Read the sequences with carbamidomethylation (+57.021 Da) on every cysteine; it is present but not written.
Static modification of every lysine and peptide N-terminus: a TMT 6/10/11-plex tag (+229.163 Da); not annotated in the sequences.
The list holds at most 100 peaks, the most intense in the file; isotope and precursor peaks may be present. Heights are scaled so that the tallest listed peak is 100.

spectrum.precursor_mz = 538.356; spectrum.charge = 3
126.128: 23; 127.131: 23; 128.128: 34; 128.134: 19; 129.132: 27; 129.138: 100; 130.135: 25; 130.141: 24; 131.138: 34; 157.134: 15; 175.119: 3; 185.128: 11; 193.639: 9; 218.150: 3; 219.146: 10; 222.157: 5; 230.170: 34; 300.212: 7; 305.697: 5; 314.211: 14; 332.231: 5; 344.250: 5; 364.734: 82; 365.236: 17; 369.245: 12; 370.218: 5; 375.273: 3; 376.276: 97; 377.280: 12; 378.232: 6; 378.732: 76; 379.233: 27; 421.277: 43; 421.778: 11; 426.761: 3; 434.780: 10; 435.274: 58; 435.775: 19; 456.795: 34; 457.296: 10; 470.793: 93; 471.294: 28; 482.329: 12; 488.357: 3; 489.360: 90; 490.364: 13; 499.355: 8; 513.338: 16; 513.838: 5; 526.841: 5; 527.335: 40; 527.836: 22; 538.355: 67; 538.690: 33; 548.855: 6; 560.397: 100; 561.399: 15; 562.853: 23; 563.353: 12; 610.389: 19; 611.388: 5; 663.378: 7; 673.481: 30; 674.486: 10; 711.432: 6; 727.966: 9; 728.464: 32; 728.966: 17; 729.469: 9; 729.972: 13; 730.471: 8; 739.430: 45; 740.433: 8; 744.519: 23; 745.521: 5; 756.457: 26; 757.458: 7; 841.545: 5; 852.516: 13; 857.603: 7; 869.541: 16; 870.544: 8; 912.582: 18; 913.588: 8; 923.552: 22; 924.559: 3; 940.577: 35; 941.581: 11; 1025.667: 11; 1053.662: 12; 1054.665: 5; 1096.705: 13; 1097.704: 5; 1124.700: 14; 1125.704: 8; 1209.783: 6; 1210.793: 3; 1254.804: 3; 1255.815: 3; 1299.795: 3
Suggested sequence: RLQELALALK [secure, 99%]
PTMs: only the fixed ones | Calculated monoisotopic mass: 1612.0442 Da | Cleavages seen: 9 of 9 | Taxon: Homo sapiens | Neutral mass: 1612.046 Da
Peak identities: 560.397 y3, 129.138 tag reporter, 376.276 y1, 470.793 b6^2, 489.360 y2, 378.732 b4^2, 538.355 precursor^3, 435.274 b5^2, 739.430 b4-NH3, 527.335 b7^2, 940.577 b6, 131.138 tag reporter, 128.128 tag reporter, 230.170 whole tag, 538.690 precursor^3 M+1, 728.464 a4, 673.481 y4, 471.294 b6^2 M+1, 379.233 b4^2 M+1, 129.132 tag reporter, 756.457 b4, 130.135 tag reporter, 130.141 tag reporter, 562.853 b8^2, 127.131 tag reporter, 744.519 y5, 126.128 tag reporter, 527.836 b7^2 M+1, 923.552 b6-NH3, 435.775 b5^2 M+1, 128.134 tag reporter, 610.389 b3-NH3, 912.582 a6, 869.541 b5, 561.399 y3 M+1, 157.134 int LA-CO, 314.211 b3^2, 1124.700 b8, 1096.705 a8, 490.364 y2 M+1, 852.516 b5-NH3, 482.329 b2-NH3, 563.353 b8^2 M+1, 377.280 y1 M+1, 1053.662 b7, 185.128 int LA, 941.581 b6 M+1, 1025.667 a7, 674.486 y4 M+1, 193.639 b1^2, 729.469 a4 M+1, 913.588 a6 M+1, 730.471 a4 M+2, 499.355 b2, 870.544 b5 M+1, 740.433 b4-NH3 M+1, 1125.704 b8 M+1, 757.458 b4 M+1, 857.603 y6, 1209.783 y9-H2O, 548.855 y8-H2O^2, 1054.665 b7 M+1, 1097.704 a8 M+1, 841.545 a5, 370.218 b4-NH3^2, 305.697 b3-NH3^2, 611.388 b3-NH3 M+1, 745.521 y5 M+1, 426.761 b5-NH3^2, 924.559 b6-NH3 M+1, 1210.793 y9-H2O M+1

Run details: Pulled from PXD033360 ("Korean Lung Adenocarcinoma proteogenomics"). Sample: Homo sapiens. Sample details: material: lung tissue; clinical group: never-smoker lung adenocarcinoma without EGFR or ALK alteration; extract: tryptic peptides, high-pH reversed-phase fraction, global proteome; fraction: 24. Proteins were subjected to digestion with trypsin. Setup: Q Exactive, HCD.